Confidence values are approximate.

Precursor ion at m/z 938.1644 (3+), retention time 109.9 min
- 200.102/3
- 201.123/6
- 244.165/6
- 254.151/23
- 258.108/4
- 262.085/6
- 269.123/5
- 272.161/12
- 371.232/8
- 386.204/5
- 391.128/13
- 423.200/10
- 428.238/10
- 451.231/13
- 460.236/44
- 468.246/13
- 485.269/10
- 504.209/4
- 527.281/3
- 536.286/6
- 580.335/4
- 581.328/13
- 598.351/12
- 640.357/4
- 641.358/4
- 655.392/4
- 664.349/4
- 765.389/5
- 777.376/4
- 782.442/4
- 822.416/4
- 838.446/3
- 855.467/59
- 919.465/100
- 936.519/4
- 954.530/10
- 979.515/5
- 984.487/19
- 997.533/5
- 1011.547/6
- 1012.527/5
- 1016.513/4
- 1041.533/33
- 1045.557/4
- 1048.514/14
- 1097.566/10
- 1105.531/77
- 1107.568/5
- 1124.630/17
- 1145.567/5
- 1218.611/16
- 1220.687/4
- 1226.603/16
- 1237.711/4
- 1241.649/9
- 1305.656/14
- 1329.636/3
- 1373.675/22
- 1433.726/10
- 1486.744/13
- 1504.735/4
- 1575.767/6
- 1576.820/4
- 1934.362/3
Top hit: GTLVNIGEAVGIIAAQSIGEPGTQLTM[+15.9949]R (99%)
PTMs: oxidation on M27
Chemical formula: C120H206N34O41S
Bonds covered: 21 of 27
Species: Paracoccus denitrificans
Neutral mass: 2811.471 Da
Fragment annotation:
int(AQ) 200.102
int(SI) 201.123
a3 244.165
b3-H2O 254.151
int(GEA) 258.108
b3 272.161
b4 371.232
int(QSIG) 386.204
y3 423.200
y8-CH4SO++ 428.238
y8-H2O++ 451.231
y8++ 460.236
b5-NH3 468.246
b5 485.269
y4 536.286
b6-H2O 580.335
b6-NH3 581.328
b6 598.351
y5 664.349
y6 765.389
y7 822.416
b9-NH3 838.446
b9 855.467
y8 919.465
b10-H2O 936.519
b10 954.530
y19++ 979.515
b11 1011.547
y10-CH4SO 1041.533
y9 1048.514
y10 1105.531
b12 1124.630
y11 1218.611
b13-NH3 1220.687
b13 1237.711
y12-CH4SO 1241.649
y12 1305.656
y13 1433.726
y14-H2O 1486.744
y14 1504.735
y15 1575.767

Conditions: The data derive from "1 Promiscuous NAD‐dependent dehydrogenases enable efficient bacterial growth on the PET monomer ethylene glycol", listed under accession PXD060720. Organism of origin: Paracoccus denitrificans SD1. The proteins were cleaved with trypsin. Run on Orbitrap Exploris 480, fragmented with HCD.